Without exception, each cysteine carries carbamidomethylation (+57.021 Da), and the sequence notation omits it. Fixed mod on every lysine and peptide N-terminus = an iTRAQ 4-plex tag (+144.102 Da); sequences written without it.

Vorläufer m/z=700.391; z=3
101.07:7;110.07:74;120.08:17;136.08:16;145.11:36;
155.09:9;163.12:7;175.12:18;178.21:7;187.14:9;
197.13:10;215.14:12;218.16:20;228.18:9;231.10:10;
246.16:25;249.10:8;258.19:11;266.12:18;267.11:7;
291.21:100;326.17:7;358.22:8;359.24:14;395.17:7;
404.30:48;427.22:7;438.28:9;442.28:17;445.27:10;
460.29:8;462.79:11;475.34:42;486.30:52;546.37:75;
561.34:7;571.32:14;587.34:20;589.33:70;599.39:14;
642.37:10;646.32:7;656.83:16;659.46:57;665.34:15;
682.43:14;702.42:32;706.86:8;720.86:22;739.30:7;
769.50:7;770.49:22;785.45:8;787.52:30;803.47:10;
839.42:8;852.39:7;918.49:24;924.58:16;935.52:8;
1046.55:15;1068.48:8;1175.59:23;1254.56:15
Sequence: TLTEITDQEHQIAALK
Posterior probability: 99%
Modified residues: only the fixed ones
Formula: C86[13C]6H155N23[15N]2O30
Intensity explained: 73%
Protein match: Tektin-4 (Tekt4, Q149S1)
Residues: 325-340
Taxon: Mus musculus
Measured neutral mass: 2098.151 Da
Residues the ladder does not order: none
Assigned peaks:
m/z 291.21: y1
m/z 546.37: y4
m/z 110.07: Imm-H
m/z 589.33: b4
m/z 659.46: y5
m/z 404.30: y2
m/z 475.34: y3
m/z 145.11: whole tag
m/z 702.42: b5
m/z 787.52: y6
m/z 246.16: b1
m/z 918.49: b7
m/z 1175.59: b9
m/z 770.49: y6-17
m/z 720.86: b11^2
m/z 218.16: a1
m/z 266.12: internal-HQ
m/z 442.28: b3-18
m/z 924.58: y7
m/z 656.83: b10^2
m/z 1046.55: b8
m/z 571.32: b4-18
m/z 359.24: b2
m/z 215.14: internal-LT
m/z 462.79: y7^2
m/z 803.47: b6
m/z 231.10: internal-TE
m/z 197.13: internal-LT-18
m/z 187.14: internal-LT-28
m/z 785.45: b6-18
m/z 460.29: b3
m/z 249.10: internal-EH-18
m/z 267.11: internal-EH
m/z 561.34: a4
m/z 101.07: Imm-Q
m/z 395.17: internal-QEH

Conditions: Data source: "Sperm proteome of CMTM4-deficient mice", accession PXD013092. The sample was obtained from Mus musculus. Sample conditions: material: sperm; itraq mix: Cmtm4 knockout and wild type. The proteins underwent trypsin digestion. Run on Q Exactive.